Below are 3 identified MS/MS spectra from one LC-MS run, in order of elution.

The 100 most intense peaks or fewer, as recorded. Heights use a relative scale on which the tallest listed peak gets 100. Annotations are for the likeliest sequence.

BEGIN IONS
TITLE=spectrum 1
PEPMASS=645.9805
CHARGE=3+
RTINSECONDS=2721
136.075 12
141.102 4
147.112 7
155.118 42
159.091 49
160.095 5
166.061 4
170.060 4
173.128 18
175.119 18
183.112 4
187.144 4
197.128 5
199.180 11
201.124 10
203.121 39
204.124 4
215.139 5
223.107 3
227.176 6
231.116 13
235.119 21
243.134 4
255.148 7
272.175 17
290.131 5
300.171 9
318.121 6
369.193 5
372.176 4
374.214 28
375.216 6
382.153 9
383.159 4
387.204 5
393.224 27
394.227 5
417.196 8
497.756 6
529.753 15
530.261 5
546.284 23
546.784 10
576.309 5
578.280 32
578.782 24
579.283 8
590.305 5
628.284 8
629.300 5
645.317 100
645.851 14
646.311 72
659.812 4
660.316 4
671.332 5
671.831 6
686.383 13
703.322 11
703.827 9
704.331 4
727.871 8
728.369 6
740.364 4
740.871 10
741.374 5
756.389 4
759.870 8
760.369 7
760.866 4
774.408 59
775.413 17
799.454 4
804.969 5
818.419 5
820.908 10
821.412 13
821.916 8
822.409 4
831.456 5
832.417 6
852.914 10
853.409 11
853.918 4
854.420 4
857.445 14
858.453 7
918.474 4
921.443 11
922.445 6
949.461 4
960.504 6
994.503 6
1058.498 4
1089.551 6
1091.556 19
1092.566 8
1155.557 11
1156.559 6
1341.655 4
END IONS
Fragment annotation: 136.075 -> Y immonium; 159.091 -> W immonium; 160.095 -> W immonium 13C; 175.119 -> y1; 203.121 -> a2; 204.124 -> a2 13C; 231.116 -> b2; 369.193 -> int. WLS-H2O; 382.153 -> int. PHM(ox); 383.159 -> int. PHM(ox) 13C; 387.204 -> int. WLS; 417.196 -> b3; 497.756 -> y10-CH4SO^2+; 529.753 -> y10^2+; 546.284 -> y11-CH4SO^2+; 546.784 -> y11-CH4SO^2+ 13C; 576.309 -> y6; 578.280 -> y11^2+; 578.782 -> y11^2+ 13C; 579.283 -> y11^2+ 13C2; 659.812 -> y12^2+; 660.316 -> y12^2+ 13C; 671.332 -> y13-CH4SO^2+; 671.831 -> y13-CH4SO^2+ 13C; 703.322 -> y13^2+; 703.827 -> y13^2+ 13C; 704.331 -> y13^2+ 13C2; 727.871 -> y14-CH4SO^2+; 728.369 -> y14-CH4SO^2+ 13C; 756.389 -> y8-H2O; 759.870 -> y14^2+; 760.369 -> y14^2+ 13C; 760.866 -> y14^2+ 13C2; 774.408 -> y8; 775.413 -> y8 13C; 820.908 -> y15-CH4SO^2+; 821.412 -> y15-CH4SO^2+ 13C; 821.916 -> y15-CH4SO^2+ 13C2; 852.914 -> y15^2+; 853.409 -> y15^2+ 13C; 853.918 -> y15^2+ 13C2; 854.420 -> y15^2+ 13C3; 857.445 -> y9-CH4SO; 858.453 -> y9-CH4SO 13C; 921.443 -> y9; 922.445 -> y9 13C; 994.503 -> y10-CH4SO; 1058.498 -> y10; 1091.556 -> y11-CH4SO; 1092.566 -> y11-CH4SO 13C; 1155.557 -> y11; 1156.559 -> y11 13C; 1341.655 -> y13-CH4SO
Hits: {"VMWLSYPHM(ox)PTGATATR via the M+1 peak": "99%"}
Calculated monoisotopic mass: 1933.9179 Da
Matched intensity: 52%

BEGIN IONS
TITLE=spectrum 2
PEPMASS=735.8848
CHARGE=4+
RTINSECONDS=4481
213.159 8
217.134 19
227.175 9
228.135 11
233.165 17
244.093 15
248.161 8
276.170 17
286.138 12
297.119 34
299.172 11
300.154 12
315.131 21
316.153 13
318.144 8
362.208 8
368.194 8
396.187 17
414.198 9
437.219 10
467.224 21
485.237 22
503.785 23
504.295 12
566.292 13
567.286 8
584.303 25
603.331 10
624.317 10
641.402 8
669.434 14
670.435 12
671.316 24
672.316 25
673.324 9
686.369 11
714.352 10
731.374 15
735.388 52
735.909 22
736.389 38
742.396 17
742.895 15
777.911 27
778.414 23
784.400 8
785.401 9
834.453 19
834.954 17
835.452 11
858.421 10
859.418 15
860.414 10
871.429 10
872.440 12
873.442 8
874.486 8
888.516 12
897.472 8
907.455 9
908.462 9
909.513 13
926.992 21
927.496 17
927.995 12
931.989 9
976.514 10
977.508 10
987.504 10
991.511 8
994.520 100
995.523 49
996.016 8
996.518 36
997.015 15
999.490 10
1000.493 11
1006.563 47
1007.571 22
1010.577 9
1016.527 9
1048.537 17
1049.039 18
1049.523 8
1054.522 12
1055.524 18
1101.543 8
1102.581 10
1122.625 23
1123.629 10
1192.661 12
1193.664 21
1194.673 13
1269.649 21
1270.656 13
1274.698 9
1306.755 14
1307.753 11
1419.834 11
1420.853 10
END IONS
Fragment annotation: 248.161 -> y2; 286.138 -> int. ADV; 297.119 -> b3-H2O; 299.172 -> int. QVA; 300.154 -> int. LAD; 315.131 -> b3; 362.208 -> y3; 396.187 -> b4-H2O; 414.198 -> b4; 467.224 -> b5-H2O; 485.237 -> b5; 566.292 -> b6-H2O; 567.286 -> b6-NH3; 584.303 -> b6; 714.352 -> b7-NH3; 731.374 -> b7; 742.396 -> y13^2+; 742.895 -> y13^2+ 13C; 777.911 -> y14^2+; 778.414 -> y14^2+ 13C; 834.453 -> y15^2+; 834.954 -> y15^2+ 13C; 835.452 -> y15^2+ 13C2; 897.472 -> y8; 926.992 -> y17^2+; 927.496 -> y17^2+ 13C; 927.995 -> y17^2+ 13C2; 976.514 -> y9-H2O; 991.511 -> y18^2+; 994.520 -> y9; 995.523 -> y9 13C; 996.518 -> y9 13C2; 1048.537 -> y19^2+; 1049.039 -> y19^2+ 13C; 1122.625 -> y10; 1123.629 -> y10 13C
Hits: {"EGQVAVFINEGQLADVFKPGTYTLNTK via the M+1 peak": "98%"}
Calculated monoisotopic mass: 2938.5076 Da
Matched intensity: 44%

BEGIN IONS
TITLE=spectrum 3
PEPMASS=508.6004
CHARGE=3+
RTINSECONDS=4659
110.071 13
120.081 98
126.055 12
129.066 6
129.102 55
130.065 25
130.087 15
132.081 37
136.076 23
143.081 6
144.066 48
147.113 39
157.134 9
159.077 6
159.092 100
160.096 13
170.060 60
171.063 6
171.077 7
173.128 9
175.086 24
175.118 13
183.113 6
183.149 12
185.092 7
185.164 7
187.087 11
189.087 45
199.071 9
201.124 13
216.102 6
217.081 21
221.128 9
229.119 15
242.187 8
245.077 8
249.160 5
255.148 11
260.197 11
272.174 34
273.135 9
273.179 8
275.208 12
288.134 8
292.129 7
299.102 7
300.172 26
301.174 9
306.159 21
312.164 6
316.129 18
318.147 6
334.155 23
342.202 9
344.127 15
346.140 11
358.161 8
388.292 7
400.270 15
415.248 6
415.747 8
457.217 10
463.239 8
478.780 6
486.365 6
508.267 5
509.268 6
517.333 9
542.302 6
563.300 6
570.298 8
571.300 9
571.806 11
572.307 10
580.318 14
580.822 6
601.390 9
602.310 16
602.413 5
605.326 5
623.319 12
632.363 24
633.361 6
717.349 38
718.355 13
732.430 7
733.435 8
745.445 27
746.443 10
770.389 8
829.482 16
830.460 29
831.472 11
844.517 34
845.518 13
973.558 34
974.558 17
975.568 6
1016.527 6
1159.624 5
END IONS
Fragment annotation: 120.081 -> F immonium; 129.102 -> y1-H2O; 130.087 -> y1-NH3; 147.113 -> y1; 159.092 -> W immonium; 160.096 -> W immonium 13C; 189.087 -> a2; 199.071 -> b2-H2O; 217.081 -> b2; 275.208 -> y2; 342.202 -> int. EVI; 346.140 -> b3-H2O; 358.161 -> int. IDE; 388.292 -> y3; 508.267 -> precursor^3+; 517.333 -> y4; 571.806 -> y9-NH3^2+; 572.307 -> y9-NH3^2+ 13C; 580.318 -> y9^2+; 580.822 -> y9^2+ 13C; 632.363 -> y5; 633.361 -> y5 13C; 745.445 -> y6; 746.443 -> y6 13C; 844.517 -> y7; 845.518 -> y7 13C; 973.558 -> y8; 974.558 -> y8 13C; 975.568 -> y8 13C2; 1159.624 -> y9
Hits: {"DTFWEVIDELKK via the M+1 peak": "99%"}
Calculated monoisotopic mass: 1521.7715 Da
Matched intensity: 43%

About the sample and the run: Sample source (organism): Maribacter sp. MAR_2009_72. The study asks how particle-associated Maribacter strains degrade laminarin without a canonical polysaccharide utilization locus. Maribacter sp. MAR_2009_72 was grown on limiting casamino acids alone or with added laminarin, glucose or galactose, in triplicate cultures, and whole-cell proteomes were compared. Experimental condition: strain: MAR_2009_72 (DSM 29384); material: cells; medium: HaHa_100V with 0.3 g/L casamino acids; treatment: galactose; dose: 2 g/L; time: harvest at OD600 0.25. Digested with trypsin. Recorded with HCD fragmentation (instrument: Q Exactive HF).